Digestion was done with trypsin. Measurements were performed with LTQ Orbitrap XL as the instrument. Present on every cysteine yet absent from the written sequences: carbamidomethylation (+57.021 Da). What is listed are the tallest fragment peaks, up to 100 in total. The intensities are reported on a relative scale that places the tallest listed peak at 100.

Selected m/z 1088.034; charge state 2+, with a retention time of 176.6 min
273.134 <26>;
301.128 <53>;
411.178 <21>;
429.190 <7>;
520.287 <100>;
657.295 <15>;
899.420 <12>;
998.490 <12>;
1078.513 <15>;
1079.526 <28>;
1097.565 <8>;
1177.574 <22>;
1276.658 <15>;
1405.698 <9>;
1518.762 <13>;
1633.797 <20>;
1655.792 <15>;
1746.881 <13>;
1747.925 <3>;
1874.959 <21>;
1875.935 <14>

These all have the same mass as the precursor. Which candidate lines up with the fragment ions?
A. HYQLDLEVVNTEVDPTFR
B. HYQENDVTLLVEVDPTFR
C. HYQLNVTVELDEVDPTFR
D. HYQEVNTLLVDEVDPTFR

A = HYQLDLEVVNTEVDPTFR.

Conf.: 0.99
Identified fragments: 273.134 = a2, 301.128 = b2, 411.178 = b3-H2O, 429.190 = b3, 520.287 = y4, 657.295 = b5, 899.420 = b7, 998.490 = b8, 1078.513 = y9, 1079.526 = p-NH3^2, 1097.565 = b9, 1177.574 = y10, 1276.658 = y11, 1405.698 = y12, 1518.762 = y13, 1633.797 = y14, 1655.792 = b14, 1746.881 = y15, 1874.959 = y16